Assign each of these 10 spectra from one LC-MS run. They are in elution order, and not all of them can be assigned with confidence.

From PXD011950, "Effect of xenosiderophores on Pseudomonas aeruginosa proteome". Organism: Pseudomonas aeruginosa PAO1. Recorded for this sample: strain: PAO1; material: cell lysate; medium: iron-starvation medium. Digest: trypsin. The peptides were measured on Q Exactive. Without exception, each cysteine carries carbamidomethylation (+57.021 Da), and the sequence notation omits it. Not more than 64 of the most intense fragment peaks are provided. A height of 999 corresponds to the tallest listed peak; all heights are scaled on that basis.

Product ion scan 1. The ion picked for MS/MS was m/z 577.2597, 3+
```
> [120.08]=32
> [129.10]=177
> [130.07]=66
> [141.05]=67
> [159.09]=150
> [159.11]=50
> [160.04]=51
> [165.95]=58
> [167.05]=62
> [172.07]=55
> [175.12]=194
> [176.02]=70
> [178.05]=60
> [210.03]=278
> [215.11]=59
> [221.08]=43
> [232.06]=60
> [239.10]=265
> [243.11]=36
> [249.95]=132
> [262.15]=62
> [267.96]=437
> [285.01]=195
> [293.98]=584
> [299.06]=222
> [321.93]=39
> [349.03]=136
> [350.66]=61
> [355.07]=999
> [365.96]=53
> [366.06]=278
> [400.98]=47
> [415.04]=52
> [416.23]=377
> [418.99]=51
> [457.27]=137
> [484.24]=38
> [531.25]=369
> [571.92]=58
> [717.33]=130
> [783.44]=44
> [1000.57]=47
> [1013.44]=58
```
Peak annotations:
175.12 → y1 +R
416.23 → y4 +SGP
531.25 → y5 +D
717.33 → y6 +W
172.07 → b3 +GGG
243.11 → b4 +A
1013.44 → b13
350.66 → y6-NH3^2
215.11 → a4
159.09 → imm. W
Assignment: GGGAGQKGN[Deamidated]GGGNWDSGPR (70%); GGGAGQKGNGGGN[Deamidated]WDSGPR (10%)

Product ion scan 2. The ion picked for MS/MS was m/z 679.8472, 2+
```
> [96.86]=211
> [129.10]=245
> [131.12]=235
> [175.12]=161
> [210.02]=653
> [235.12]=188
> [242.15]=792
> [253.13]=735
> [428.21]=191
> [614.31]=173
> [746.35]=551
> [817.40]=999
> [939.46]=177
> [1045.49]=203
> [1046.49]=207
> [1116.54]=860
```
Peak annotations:
175.12 → y1 +R
746.35 → y7
817.40 → y8 +A
1045.49 → y10 +DI
1116.54 → y11 +A
242.15 → b2 +LQ
428.21 → b4 +AD
1046.49 → y10 M+1
Assignment: LQADIAAQNGNSR with an M+1 precursor (99%)
Bonds covered: 6 of 12

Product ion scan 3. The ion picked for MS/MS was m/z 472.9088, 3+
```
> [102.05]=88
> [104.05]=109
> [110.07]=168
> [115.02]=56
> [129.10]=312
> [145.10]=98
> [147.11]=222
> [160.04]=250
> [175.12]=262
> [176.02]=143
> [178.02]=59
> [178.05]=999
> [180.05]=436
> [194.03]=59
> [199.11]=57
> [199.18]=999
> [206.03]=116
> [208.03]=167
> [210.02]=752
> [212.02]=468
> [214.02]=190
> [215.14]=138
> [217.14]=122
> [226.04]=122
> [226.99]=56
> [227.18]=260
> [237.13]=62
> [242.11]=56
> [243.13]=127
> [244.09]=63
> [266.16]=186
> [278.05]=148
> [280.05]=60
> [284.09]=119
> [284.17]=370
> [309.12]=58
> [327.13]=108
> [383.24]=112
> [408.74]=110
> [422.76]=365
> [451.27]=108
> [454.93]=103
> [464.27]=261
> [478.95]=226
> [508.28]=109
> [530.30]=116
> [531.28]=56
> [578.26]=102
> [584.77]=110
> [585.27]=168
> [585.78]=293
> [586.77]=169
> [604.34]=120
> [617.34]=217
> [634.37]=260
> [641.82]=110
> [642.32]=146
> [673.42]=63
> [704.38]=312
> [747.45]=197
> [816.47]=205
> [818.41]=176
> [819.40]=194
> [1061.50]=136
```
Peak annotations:
147.11 → y1 +K
284.17 → y2 +H
383.24 → y3 +V
530.30 → y4 +F
617.34 → y5 +S
704.38 → y6 +S
818.41 → y7 +N
1061.50 → y10 +N[Deamidated]GA
227.18 → b2 +LL
129.10 → y1-H2O
266.16 → y2-H2O
586.77 → y11-H2O^2
199.18 → a2
244.09 → int N[Deamidated]GA
102.05 → imm. E
110.07 → imm. H
Assignment: LLEN[Deamidated]GANSSFVHK (95%); LLENGAN[Deamidated]SSFVHK (5%)
The peaks do not settle the modification site.
Precursor mass error: +0.1 ppm
Bonds covered: 9 of 12

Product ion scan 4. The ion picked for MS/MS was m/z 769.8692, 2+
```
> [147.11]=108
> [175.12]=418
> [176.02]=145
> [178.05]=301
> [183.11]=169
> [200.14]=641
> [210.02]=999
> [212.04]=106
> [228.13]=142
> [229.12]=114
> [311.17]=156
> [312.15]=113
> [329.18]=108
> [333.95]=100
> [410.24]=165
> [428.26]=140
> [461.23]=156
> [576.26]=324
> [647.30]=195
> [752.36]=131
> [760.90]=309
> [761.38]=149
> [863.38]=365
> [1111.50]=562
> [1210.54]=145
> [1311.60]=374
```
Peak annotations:
147.11 → y1 +K
461.23 → y4 +GEQ
576.26 → y5 +N[Deamidated]
647.30 → y6 +A
863.38 → y8 +TD
1111.50 → y10 +TF
1210.54 → y11 +V
1311.60 → y12 +T
228.13 → b2 +QV
329.18 → b3 +T
311.17 → b3-H2O
312.15 → b3-NH3
410.24 → b4-H2O
200.14 → a2
Assignment: QVTVTFTDAN[Deamidated]GEQK (99%)
Precursor mass error: -1.4 ppm
Bonds covered: 8 of 13

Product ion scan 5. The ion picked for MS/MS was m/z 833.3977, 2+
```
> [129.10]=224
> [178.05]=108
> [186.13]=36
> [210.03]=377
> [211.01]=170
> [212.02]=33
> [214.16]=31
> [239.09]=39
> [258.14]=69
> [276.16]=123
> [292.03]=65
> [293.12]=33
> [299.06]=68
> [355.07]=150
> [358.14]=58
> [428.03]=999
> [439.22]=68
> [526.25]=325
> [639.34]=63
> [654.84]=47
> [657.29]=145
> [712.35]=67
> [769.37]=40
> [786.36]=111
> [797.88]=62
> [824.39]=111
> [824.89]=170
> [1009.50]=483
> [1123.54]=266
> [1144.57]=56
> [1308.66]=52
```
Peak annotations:
276.16 → y2 +EK
439.22 → y3 +Y
526.25 → y4 +S
639.34 → y5 +L
1009.50 → y8 +PSW
1123.54 → y9 +N
1308.66 → y11 +GK
654.84 → y11^2
712.35 → y12^2 +N[Deamidated]
769.37 → y13^2 +N
797.88 → y14^2 +G
358.14 → b4
657.29 → b7 +GKN
129.10 → y1-H2O
258.14 → y2-H2O
824.39 → p-H2O^2
824.89 → p-NH3^2
186.13 → int GK
Assignment: AGNN[Deamidated]GKNPSWLSYEK (99%)
Precursor mass error: +0.8 ppm
Bonds covered: 10 of 14

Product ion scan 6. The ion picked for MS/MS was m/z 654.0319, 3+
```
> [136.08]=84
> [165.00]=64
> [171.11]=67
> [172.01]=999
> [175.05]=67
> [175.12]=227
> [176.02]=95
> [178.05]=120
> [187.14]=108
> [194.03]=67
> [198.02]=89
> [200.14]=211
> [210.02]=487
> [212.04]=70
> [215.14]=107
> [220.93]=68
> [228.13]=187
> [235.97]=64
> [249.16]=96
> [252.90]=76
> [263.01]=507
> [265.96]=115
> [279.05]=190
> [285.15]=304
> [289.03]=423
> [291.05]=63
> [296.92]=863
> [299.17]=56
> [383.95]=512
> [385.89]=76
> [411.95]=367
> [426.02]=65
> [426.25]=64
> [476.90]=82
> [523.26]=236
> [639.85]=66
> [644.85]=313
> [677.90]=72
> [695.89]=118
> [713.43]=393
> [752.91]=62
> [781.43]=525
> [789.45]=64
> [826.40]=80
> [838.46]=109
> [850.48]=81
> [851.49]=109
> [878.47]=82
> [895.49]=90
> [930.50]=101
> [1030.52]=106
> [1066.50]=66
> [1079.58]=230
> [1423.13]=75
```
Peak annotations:
175.12 → y1 +R
523.26 → y5
878.47 → y8 +NIK
695.89 → y13^2
752.91 → y14^2 +N
781.43 → y15^2 +G
930.50 → y18^2 +ANL
171.11 → b2 +VA
285.15 → b3 +N
136.08 → imm. Y
Assignment: VANLGNLGDKVNIKGGYAR with an M+1 precursor (99%)
Bonds covered: 9 of 18

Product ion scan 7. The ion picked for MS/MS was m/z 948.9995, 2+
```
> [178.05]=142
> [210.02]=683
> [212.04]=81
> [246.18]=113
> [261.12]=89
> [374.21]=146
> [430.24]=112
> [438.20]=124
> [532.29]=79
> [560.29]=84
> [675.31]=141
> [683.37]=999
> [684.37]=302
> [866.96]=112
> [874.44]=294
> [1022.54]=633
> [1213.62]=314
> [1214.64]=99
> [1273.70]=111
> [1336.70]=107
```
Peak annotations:
246.18 → y2 +VK
683.37 → y6
1022.54 → y9 +PIE
1336.70 → y12 +DAK
866.96 → y15^2 +PLW
261.12 → b2 +YP
374.21 → b3 +L
560.29 → b4 +W
675.31 → b5 +D
874.44 → b7 +AK
1213.62 → b10 +PIE
532.29 → a4
438.20 → int PPQD
Assignment: YPLWDAKPIEPPQDVK with an M+1 precursor (99%)
Bonds covered: 8 of 15

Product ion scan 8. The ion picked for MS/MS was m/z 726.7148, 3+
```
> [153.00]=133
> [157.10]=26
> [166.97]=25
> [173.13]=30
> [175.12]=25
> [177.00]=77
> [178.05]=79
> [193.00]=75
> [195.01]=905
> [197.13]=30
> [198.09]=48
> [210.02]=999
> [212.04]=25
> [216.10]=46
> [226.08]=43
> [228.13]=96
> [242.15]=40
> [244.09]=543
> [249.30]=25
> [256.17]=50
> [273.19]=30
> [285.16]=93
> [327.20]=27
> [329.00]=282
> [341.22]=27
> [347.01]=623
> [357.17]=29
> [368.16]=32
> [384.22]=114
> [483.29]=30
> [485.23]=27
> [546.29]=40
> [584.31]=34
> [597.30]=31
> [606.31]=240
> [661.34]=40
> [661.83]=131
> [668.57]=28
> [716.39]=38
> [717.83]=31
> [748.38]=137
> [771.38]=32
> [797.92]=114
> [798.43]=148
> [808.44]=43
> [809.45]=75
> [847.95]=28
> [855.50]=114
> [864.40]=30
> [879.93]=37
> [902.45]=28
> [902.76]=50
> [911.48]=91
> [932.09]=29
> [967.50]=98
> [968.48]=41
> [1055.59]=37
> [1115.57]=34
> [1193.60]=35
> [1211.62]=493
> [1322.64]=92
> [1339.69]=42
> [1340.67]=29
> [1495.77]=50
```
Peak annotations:
546.29 → y6
716.39 → y8 +GL
967.50 → y11 +GGH
1211.62 → y13 +PF
606.31 → y13^2
1339.69 → y14 +Q
1495.77 → y16 +GV
748.38 → y16^2
797.92 → y17^2 +V
911.48 → y20^2 +GAV
244.09 → b2 +N[Deamidated]Q
357.17 → b3 +I
485.23 → b5 +GA
584.31 → b6 +V
384.22 → y4-H2O
1193.60 → y13-H2O
597.30 → y13-H2O^2
1322.64 → y14-NH3
661.34 → y14-H2O^2
661.83 → y14-NH3^2
226.08 → b2-H2O
216.10 → a2
228.13 → int GAV
242.15 → int IGA
256.17 → int VVG
285.16 → int GVQ
327.20 → int GAVV
341.22 → int IGAV
798.43 → y17^2 M+1
Assignment: N[Deamidated]QIGAVVGVQPFGGHGLSGTGPK (75%); NQ[Deamidated]IGAVVGVQPFGGHGLSGTGPK (15%)
The peaks do not settle the modification site.

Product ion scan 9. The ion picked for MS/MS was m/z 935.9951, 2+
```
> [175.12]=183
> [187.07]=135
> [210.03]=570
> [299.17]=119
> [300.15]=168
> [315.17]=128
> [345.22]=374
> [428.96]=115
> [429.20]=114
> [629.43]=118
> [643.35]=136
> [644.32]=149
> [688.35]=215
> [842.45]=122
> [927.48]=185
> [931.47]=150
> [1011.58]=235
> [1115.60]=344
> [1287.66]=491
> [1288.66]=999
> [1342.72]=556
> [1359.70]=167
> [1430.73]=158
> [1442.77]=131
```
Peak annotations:
175.12 → y1 +R
345.22 → y3 +AV
688.35 → y6 +MPD
931.47 → y8 +KD
1115.60 → y10 +AL
643.35 → y12^2 +GL
1342.72 → y13 +G
842.45 → y16^2 +LEV
187.07 → b2 +GE
300.15 → b3 +L
429.20 → b4 +E
299.17 → int GGLA
Assignment: GELEVGGLALKDMPDAVR with an M+1 precursor (99%)
Bonds covered: 10 of 17

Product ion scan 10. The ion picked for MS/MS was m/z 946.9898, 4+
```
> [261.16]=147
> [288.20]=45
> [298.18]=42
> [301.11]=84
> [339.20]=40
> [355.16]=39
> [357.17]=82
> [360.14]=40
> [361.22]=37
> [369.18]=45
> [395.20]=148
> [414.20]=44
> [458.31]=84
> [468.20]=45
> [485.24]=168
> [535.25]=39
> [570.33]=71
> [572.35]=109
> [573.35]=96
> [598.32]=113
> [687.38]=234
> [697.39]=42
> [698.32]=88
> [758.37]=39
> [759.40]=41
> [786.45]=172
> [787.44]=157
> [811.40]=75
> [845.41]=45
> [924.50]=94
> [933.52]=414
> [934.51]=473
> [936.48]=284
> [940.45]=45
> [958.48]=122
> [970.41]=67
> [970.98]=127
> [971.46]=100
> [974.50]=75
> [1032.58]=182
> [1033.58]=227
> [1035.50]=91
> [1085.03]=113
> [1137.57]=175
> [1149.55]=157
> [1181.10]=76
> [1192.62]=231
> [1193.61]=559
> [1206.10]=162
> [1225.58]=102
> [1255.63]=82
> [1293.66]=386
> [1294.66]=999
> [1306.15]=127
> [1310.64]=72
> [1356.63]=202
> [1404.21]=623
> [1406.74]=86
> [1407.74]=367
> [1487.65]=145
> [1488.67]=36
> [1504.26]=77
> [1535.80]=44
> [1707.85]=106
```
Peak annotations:
395.20 → y3 +GYR
970.41 → y8
970.98 → y16^2
1035.50 → y17^2 +E
1085.03 → y18^2 +V
1149.55 → y19^2 +E
1206.10 → y20^2 +I
1255.63 → y21^2 +V
1306.15 → y22^2 +T
1404.21 → y24^2 +PV
936.48 → y24^3
1504.26 → y26^2 +SI
261.16 → b2 +IF
1356.63 → y11-NH3
758.37 → b7-H2O
845.41 → b8-H2O
958.48 → b9-H2O
298.18 → int SIP
360.14 → int TEE
Assignment: IFTEEGVSIPVTVIEVEPNRVTQFKTEETDGYR with an M+2 precursor (90%)
Bonds covered: 12 of 32